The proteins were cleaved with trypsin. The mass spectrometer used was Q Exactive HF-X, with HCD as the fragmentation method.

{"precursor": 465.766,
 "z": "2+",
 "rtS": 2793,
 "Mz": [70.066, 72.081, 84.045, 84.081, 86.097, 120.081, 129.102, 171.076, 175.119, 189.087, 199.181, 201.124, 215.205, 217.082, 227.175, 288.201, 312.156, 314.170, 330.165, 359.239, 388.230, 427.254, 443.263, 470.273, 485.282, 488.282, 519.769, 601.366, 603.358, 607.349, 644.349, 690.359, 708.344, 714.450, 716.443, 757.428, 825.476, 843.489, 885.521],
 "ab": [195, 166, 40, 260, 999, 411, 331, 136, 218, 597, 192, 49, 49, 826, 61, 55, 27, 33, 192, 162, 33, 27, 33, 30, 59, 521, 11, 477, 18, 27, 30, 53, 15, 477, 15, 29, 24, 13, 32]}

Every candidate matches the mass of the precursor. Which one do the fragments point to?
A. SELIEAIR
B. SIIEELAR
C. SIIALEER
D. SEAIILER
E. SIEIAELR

Answer: A
Matches among the b and y ions: 9 for A, 5 for B, 3 for C, 4 for D and 7 for E.

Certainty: confident
Interpreted peaks:
84.045 → imm E-18
86.097 → imm L/I
175.119 → y1
189.087 → a2
199.181 → int. LI-28
217.082 → b2
227.175 → int. LI
288.201 → y2
312.156 → b3-18
314.170 → int. IEA
330.165 → b3
359.239 → y3
427.254 → int. LIEA
470.273 → y4-18
488.282 → y4
601.366 → y5
714.450 → y6
825.476 → y7-18
843.489 → y7